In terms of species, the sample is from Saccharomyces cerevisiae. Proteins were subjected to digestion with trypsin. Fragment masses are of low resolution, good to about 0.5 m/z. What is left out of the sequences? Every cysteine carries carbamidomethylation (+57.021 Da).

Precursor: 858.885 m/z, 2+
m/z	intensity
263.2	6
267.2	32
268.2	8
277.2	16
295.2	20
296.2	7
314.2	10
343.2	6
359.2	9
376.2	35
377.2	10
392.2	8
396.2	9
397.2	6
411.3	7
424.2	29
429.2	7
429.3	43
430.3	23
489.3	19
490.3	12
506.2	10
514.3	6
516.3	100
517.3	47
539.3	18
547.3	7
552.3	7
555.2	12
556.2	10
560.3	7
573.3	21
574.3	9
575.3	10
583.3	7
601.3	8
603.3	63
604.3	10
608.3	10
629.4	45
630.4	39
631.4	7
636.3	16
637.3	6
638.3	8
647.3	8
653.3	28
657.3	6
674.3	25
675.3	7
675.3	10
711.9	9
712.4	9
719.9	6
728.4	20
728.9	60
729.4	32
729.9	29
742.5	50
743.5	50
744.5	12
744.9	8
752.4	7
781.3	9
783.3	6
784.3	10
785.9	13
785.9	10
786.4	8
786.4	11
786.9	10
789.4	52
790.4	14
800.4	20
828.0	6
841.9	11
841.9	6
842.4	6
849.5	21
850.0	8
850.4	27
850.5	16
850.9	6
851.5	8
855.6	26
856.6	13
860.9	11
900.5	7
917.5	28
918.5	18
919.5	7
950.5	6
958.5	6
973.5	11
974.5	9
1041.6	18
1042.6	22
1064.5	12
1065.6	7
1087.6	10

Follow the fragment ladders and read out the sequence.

Precursor at m/z 858.885 and 2+, hence neutral mass 1715.755 Da.

y ladder (C-terminus first), start = water + proton (19.018):
y? 376.2: +357.2 = an unassigned stretch
y? 489.3: +113.1 = L/I
y? 603.3: +114.0 = N
y? 789.4: +186.1 = W
y? 917.5: +128.1 = K/Q
y? 1064.5: +147.0 = F
Taking the last y ion from MH+ leaves 652.3 = an unassigned stretch

b series, read from the N-terminus, beginning at a proton (1.007):
b2 295.2: +294.2 = a gap that could be F + F, or F + M(+15.99), or M + Y, or M(+15.99) + M(+15.99)
b3 424.2: +129.0 = E
b4 539.3: +115.1 = D
b5 653.3: +114.0 = N
b6 800.4: +147.1 = F

Result: <gap 294.2>EDNF(K/Q)WNL<gap 357.2>, incomplete where a mass is shown. L = Leu or Ile.

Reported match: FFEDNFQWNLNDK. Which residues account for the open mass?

FF weighs 294.137, for the gap of 294.2.
NDK weighs 357.165, for the gap of 357.2.
Whole peptide: calculated 1715.758 Da, measured 1715.755.

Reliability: confident, 99%
Annotation: 267.2 [a(2)]; 277.2 [b(2)-H2O]; 295.2 [b(2)]; 359.2 [y(3)-NH3]; 376.2 [y(3)]; 377.2 [y(3) 13C]; 396.2 [a(3)]; 424.2 [b(3)]; 489.3 [y(4)]; 539.3 [b(4)]; 603.3 [y(5)]; 604.3 [y(5) 13C]; 636.3 [b(5)-NH3]; 637.3 [b(5)-NH3 13C]; 647.3 [y(10) 2+]; 653.3 [b(5)]; 711.9 [y(11) 2+]; 783.3 [b(6)-NH3]; 789.4 [y(6)]; 790.4 [y(6) 13C]; 800.4 [b(6)]; 850.0 [prec-H2O 2+]; 917.5 [y(7)]; 918.5 [y(7) 13C]; 1064.5 [y(8)]; 1065.6 [y(8) 13C]